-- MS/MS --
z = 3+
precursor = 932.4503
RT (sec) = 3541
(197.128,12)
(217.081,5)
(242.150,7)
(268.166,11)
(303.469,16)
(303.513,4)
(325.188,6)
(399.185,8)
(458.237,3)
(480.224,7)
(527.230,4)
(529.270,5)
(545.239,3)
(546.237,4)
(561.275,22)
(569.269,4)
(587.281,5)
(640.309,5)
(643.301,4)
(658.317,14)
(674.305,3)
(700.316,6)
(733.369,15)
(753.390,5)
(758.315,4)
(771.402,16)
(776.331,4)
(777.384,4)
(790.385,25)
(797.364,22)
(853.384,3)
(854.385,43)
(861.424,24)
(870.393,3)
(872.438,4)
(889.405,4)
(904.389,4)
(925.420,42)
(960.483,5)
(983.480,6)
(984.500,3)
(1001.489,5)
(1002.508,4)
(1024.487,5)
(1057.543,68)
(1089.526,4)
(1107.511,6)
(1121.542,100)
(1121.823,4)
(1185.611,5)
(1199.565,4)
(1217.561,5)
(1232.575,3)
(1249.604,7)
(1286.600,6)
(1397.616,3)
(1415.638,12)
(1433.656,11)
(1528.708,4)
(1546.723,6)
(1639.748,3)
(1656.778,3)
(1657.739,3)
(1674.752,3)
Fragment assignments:
- 480.22: y4
- 700.32: y6 +GY
- 797.36: y7 +P
- 399.19: y7²⁺
- 854.39: y8 +G
- 925.42: y9 +A
- 1024.49: y10 +V
- 1121.54: y11 +P
- 561.28: y11²⁺
- 1249.60: y12 +Q
- 587.28: b5
- 658.32: b6 +A
- 771.40: b7 +L
- 872.44: b8 +T
- 1001.49: b9 +E
- 1217.56: b11 +SE
- 1433.66: b13 +SE
- 1546.72: b14 +L
- 733.37: y7-CH4SO
- 790.39: y8-CH4SO
- 861.42: y9-CH4SO
- 1057.54: y11-CH4SO
- 1232.58: y12-NH3
- 889.41: y17-NH3²⁺
- 569.27: b5-H2O
- 640.31: b6-H2O
- 753.39: b7-H2O
- 983.48: b9-H2O
- 1199.57: b11-H2O
- 1286.60: b12-H2O
- 1415.64: b13-H2O
- 1528.71: b14-H2O
- 1656.78: b15-H2O
- 1657.74: b15-NH3
- 197.13: int. PV
- 217.08: int. ES
- 242.15: int. LQ
- 268.17: int. PVA
- 325.19: int. QPV
Sequences that fit:
* IGEWTALTESESELQPVAGPGYTGM[Oxidation]R | probable
Precursor error: +6.1 ppm | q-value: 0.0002 | Protein's organism: Drosophila melanogaster | Observed mass: 2794.329 Da | Order taken from the database: I1-T5, S10-E11, S12-E13, G21-Y22, T23-R26

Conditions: Sample species: Drosophila melanogaster. Conditions of this sample: material: cultured cells; medium: Schneider's Drosophila medium; time: 48 h. The protein sample was treated with trypsin for digestion. MS instrument: Q Exactive HF | fragmentation: HCD.